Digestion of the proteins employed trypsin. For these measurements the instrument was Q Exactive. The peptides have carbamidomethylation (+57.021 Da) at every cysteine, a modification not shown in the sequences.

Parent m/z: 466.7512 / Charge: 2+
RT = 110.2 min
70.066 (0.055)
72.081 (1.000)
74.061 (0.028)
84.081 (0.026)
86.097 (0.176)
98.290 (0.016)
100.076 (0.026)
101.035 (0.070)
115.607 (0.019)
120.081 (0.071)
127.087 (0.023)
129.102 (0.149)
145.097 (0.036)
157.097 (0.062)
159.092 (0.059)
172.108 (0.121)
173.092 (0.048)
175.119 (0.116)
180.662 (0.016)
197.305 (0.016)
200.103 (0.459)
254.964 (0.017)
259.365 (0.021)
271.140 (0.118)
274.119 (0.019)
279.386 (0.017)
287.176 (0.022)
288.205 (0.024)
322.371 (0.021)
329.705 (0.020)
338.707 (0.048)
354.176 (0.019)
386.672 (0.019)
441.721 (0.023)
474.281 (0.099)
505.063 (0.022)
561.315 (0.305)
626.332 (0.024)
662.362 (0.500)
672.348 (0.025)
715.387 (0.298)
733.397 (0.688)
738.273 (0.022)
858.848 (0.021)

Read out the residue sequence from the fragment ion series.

The precursor appears at m/z 466.7512 with charge 2+; its neutral mass is 931.488 Da.

y ions, from the C-terminus, starting at water plus a proton (19.018):
y1 175.119: +156.101 = R
y2 288.205: +113.086 = L/I
y3 474.281: +186.076 = W
y4 561.315: +87.034 = S
y5 662.362: +101.047 = T
y6 733.397: +71.035 = A
How far from the last y ion to MH+? 199.10 = maybe A + Q; order not shown

b-ion ladder, read starting at the N-terminus, from a single proton (1.007):
b1 101.035: +100.028 = G with the terminal +43.01
b2 200.103: +99.068 = V
b3 271.140: +71.037 = A

The match is the peptide [Carbamyl]-GVATSWLR. Its calculated mass is 931.488 Da. The mass differences alone cannot distinguish L from I.

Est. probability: 85%
Fragment annotation: 175.119 y1, 288.205 y2, 474.281 y3, 561.315 y4, 662.362 y5, 733.397 y6, 101.035 b1, 200.103 b2, 271.140 b3, 715.387 y6-H2O, 354.176 b4-H2O, 172.108 a2, 145.097 int. AT-CO, 173.092 int. AT, 274.119 int. SW, 72.081 imm V, 74.061 imm T, 86.097 imm L/I, 159.092 imm W